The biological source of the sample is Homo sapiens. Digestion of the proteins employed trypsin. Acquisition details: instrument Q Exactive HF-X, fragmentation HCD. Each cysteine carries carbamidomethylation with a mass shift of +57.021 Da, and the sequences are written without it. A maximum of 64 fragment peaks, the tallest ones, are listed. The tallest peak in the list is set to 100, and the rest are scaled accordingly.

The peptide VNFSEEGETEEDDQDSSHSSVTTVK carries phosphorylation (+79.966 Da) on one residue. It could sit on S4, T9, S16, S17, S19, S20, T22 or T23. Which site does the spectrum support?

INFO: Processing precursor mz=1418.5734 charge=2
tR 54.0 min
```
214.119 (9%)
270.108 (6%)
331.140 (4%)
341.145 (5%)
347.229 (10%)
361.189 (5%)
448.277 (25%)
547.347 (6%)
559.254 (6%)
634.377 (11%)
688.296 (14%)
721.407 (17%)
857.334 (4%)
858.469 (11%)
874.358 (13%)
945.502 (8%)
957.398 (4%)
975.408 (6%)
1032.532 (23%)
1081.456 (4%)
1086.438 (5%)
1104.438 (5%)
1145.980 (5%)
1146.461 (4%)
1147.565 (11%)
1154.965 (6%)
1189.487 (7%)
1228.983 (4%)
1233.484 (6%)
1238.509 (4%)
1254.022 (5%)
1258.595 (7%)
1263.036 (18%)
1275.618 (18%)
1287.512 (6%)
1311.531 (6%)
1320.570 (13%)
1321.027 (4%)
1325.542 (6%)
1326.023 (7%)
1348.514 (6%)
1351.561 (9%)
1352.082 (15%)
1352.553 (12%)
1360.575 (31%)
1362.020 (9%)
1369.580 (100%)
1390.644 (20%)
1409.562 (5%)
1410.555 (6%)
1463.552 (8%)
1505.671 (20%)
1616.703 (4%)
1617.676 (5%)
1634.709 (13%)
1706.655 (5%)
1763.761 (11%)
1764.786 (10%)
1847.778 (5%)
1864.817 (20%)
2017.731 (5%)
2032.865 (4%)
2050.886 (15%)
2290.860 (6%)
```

The ion evidence from y17 at 1864.817 and y19 at 2050.886 matches a modified S4 and not a modification on T9. y10 at 1032.532, y13 at 1390.644 and y14 at 1505.671: consistent with S4, not with S16. S4 fits y10 at 1032.532, y13 at 1390.644 and y14 at 1505.671; the alternative, S17, fails to. S4 carries the modification: VNFS[+79.9663]EEGETEEDDQDSSHSSVTTVK.

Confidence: fairly high, 90%
Other possibilities: VNFSEEGET[+79.9663]EEDDQDSSHSSVTTVK [very low, 5%]
Assignments (best match): parent-H3PO4²⁺ at 1369.580, y4 at 448.277, y10 at 1032.532, y14 at 1505.671, y13 at 1390.644, y17 at 1864.817, y23-H3PO4²⁺ at 1263.036, y12 at 1275.618, y7 at 721.407, y19 at 2050.886, b6-H3PO4 at 688.296, b8-H3PO4 at 874.358, y15 at 1634.709, y11 at 1147.565, y6 at 634.377, y16 at 1763.761, y8 at 858.469, y3 at 347.229, b2 at 214.119, y9 at 945.502, b13-H3PO4 at 1463.552, y22-H3PO4²⁺ at 1189.487, y12-NH3 at 1258.595, y5 at 547.347, b11-H3PO4 at 1233.484, b5-H3PO4 at 559.254, b9-H3PO4 at 975.408, b12-H3PO4 at 1348.514, y21-H2O²⁺ at 1145.980, parent-H2O²⁺ at 1409.562, b10-H3PO4 at 1104.438, y17-NH3 at 1847.778, b3 at 361.189, y15-NH3 at 1617.676, y19-H2O at 2032.865, y20-H2O²⁺ at 1081.456, y21-NH3²⁺ at 1146.461, y15-H2O at 1616.703